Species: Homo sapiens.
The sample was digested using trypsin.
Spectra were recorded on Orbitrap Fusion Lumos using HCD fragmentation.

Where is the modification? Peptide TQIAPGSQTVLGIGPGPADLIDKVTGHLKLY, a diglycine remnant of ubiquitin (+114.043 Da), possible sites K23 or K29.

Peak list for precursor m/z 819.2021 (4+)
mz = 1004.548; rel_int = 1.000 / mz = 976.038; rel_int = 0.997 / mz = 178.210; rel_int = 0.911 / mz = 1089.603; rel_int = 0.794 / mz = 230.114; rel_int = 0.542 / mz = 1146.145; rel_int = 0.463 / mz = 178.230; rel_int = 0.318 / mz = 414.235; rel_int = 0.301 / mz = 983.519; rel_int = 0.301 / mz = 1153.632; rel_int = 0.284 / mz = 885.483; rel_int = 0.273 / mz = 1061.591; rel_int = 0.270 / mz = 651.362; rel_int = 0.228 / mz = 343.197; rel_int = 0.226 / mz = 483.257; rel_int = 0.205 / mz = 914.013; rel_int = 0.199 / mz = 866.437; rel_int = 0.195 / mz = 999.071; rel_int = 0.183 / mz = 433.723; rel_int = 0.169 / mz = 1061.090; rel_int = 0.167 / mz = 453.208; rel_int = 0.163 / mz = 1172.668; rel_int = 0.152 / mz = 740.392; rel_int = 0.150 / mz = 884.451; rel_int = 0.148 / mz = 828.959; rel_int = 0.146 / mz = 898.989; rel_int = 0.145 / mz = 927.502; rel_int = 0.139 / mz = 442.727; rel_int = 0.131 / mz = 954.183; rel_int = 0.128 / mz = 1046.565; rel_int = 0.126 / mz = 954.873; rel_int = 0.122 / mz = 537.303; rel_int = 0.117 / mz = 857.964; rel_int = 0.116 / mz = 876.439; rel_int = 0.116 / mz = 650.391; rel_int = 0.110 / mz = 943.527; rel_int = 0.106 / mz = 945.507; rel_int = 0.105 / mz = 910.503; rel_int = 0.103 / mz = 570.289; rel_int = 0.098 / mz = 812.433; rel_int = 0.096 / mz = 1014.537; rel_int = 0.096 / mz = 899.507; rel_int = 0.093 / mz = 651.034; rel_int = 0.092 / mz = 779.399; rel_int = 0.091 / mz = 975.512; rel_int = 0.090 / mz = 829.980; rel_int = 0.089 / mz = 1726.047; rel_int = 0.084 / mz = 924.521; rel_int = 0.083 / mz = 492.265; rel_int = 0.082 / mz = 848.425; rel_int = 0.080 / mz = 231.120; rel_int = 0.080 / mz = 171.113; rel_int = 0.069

Ion(s) y3 at 537.303, y4 at 650.391 and y7 at 945.507: match for K29, no match for K23. So it is K29: TQIAPGSQTVLGIGPGPADLIDKVTGHLK(gg)LY.

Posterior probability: 98%
Ions assigned:
171.113: int LG
230.114: b2
343.197: b3
414.235: b4
537.303: y3
570.289: int PGSQTV
650.391: y4
651.034: y17^3
866.437: b9-18
884.451: b9
898.989: y15^2
927.502: y16^2
945.507: y7
954.183: y27^3
976.038: y17^2
983.519: b10
1004.548: y18^2
1061.090: y19^2
1061.591: y19^2 iso1
1089.603: y20^2
1146.145: y21^2
1153.632: b12
1172.668: y9